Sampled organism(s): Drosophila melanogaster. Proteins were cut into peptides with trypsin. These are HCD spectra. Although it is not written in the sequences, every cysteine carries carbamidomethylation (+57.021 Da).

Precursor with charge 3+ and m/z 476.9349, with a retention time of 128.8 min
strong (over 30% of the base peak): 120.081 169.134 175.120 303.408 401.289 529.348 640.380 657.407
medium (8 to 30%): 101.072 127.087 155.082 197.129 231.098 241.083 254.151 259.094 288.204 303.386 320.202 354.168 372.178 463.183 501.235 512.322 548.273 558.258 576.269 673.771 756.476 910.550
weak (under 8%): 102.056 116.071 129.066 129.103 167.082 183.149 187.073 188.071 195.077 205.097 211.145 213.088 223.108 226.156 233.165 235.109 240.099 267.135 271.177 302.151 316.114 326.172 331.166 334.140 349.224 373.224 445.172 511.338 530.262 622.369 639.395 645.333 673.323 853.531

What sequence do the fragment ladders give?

Charge 3+ and m/z 476.9349 put the neutral mass of the precursor at 1427.783 Da.

y series | from C-terminus | start H2O + H+ (19.018):
y1 175.120: +156.102 = R
y2 288.204: +113.084 = L/I
y3 401.289: +113.085 = L/I
y4 529.348: +128.059 = Q
y5 657.407: +128.059 = Q
y6 756.476: +99.069 = V
y7 853.531: +97.055 = P
y8 910.550: +57.019 = G
The gap from the last y ion to the whole peptide (MH+) is 518.24, which corresponds to unidentified residues

b-ion ladder, read starting at the N-terminus, from a single proton (1.007):
b2 259.094: +258.087 = a mass that would fit E + E
b3 372.178: +113.084 = L/I
b5 576.269: +204.091 = a gap consistent with F + G
b6 673.323: +97.054 = P

The complement of y 910.550 lies 147.07 from b 372.178: F

Together the steps give <gap 258.087>LFGPVQQLLR, with each open stretch written as its mass. L is written for L/I.

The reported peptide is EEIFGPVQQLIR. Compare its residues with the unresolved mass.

The gap of 258.087 is EE, calculated 258.085.
Calculated mass 1427.777 Da; observed 1427.783 Da.

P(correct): 99%
Peak labels:
m/z 101.072: imm(Q)
m/z 102.056: a1
m/z 120.081: imm(F)
m/z 127.087: int GP-CO
m/z 155.082: int GP
m/z 169.134: int PV-CO
m/z 175.120: y1
m/z 197.129: int PV
m/z 205.097: int FG
m/z 231.098: a2
m/z 241.083: b2-H2O
m/z 254.151: int GPV
m/z 259.094: b2
m/z 271.177: y2-NH3
m/z 288.204: y2
m/z 302.151: int FGP
m/z 354.168: b3-H2O
m/z 372.178: b3
m/z 401.289: y3
m/z 501.235: b4-H2O
m/z 511.338: y4-H2O
m/z 512.322: y4-NH3
m/z 529.348: y4
m/z 548.273: a5
m/z 558.258: b5-H2O
m/z 576.269: b5
m/z 640.380: y5-NH3
m/z 657.407: y5
m/z 673.323: b6
m/z 756.476: y6
m/z 853.531: y7
m/z 910.550: y8